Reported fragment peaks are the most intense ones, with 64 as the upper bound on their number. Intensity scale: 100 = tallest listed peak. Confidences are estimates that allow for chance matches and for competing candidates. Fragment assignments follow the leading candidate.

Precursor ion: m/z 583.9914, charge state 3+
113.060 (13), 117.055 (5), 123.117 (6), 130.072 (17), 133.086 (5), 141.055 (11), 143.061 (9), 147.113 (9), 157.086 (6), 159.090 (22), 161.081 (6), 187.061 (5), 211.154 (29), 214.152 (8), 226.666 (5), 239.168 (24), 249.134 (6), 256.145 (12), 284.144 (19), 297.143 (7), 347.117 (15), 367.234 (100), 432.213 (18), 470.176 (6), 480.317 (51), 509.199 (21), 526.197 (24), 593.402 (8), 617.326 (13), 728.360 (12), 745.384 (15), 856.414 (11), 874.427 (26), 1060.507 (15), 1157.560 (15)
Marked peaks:
y1: 147.113
y5: 617.326
y6: 745.384
y7: 874.427
y8: 1060.507
y9: 1157.560
b3: 367.234
b4: 480.317
b5: 593.402
y6-NH3: 728.360
y7-H2O: 856.414
immonium W: 159.090
Likeliest peptide: (+26.02)-IVQILPWEQNEQVK
Probability: 0.90
Mass error: +3.6 ppm
Bonds covered: 8 of 13
Protein match: Apolipoprotein B-100 (APOB, P04114)
Species: Homo sapiens
Precursor neutral mass: 1748.952 Da

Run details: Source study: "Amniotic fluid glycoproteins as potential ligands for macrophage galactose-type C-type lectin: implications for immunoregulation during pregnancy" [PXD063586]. The origin of the sample is Homo sapiens. Conditions of this sample: material: amniotic fluid. Proteins were subjected to digestion with trypsin. What were the spectra measured on? Orbitrap Exploris 480.